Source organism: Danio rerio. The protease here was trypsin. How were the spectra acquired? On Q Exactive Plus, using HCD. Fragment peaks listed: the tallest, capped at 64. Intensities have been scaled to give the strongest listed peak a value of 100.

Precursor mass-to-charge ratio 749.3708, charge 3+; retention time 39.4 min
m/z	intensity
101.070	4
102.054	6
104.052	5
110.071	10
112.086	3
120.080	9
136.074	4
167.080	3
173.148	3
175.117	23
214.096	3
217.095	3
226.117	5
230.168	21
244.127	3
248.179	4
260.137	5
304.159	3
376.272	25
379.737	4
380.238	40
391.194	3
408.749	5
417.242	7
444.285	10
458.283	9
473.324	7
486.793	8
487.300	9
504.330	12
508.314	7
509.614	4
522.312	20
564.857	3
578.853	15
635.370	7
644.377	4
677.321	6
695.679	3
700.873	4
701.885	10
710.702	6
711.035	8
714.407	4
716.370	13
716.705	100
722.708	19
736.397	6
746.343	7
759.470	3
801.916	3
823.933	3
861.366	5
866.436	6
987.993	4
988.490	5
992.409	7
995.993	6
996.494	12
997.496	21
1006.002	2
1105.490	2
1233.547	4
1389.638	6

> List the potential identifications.
[TMT6plex]-GK[TMT6plex]DGVGAIMDS[Phospho]MELER
Confidence: 99%

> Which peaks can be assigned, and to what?
102.054 = E immonium; 104.052 = M immonium; 112.086 = R-NH3 immonium; 175.117 = y1; 230.168 = cleaved tag; 304.159 = y2; 380.238 = b3^2+; 408.749 = b4^2+; 417.242 = y3; 458.283 = b5^2+; 486.793 = b6^2+; 522.312 = b7^2+; 578.853 = b8^2+; 635.370 = b9-H2O^2+; 644.377 = b9^2+; 677.321 = y5; 701.885 = b10^2+; 716.705 = parent-H3PO4^3+; 736.397 = b11-H3PO4^2+; 746.343 = y6-H3PO4; 759.470 = b3; 801.916 = b12-H3PO4^2+; 861.366 = y7-H3PO4; 866.436 = b13-H3PO4^2+; 992.409 = y8-H3PO4; 1105.490 = y9-H3PO4; 1233.547 = y11-H3PO4; 1389.638 = y13-H3PO4

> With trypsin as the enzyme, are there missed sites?
Cleavage was missed after K2, for a total of 1.